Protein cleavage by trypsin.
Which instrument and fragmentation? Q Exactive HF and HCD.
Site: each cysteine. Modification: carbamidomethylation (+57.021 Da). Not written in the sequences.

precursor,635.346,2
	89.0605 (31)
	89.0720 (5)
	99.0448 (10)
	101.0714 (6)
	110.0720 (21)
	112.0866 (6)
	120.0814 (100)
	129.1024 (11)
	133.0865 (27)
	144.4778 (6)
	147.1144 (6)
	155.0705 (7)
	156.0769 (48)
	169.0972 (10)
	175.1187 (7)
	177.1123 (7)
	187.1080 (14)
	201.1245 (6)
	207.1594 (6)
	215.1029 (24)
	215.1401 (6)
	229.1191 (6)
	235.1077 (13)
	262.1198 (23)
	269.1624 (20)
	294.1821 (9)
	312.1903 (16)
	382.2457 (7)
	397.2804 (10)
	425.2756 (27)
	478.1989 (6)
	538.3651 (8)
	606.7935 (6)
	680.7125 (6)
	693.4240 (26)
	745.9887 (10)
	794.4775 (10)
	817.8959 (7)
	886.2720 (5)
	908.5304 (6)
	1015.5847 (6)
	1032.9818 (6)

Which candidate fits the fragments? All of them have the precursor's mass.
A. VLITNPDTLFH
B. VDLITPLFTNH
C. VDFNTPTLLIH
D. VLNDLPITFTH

Option C: VDFNTPTLLIH. A count of matched b and y ions gives 1 for A, 2 for B, 6 for C and 1 for D.

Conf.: 99%
Matched peaks:
- y1, 156.0769
- y2, 269.1624
- y3, 382.2457
- y6, 693.4240
- y7, 794.4775
- b2, 215.1029
- a2, 187.1080
- int. TL, 215.1401
- int. FN, 262.1198
- int. PTL-H2O, 294.1821
- int. PTL, 312.1903
- int. PTLL, 425.2756
- H immonium, 110.0720
- F immonium, 120.0814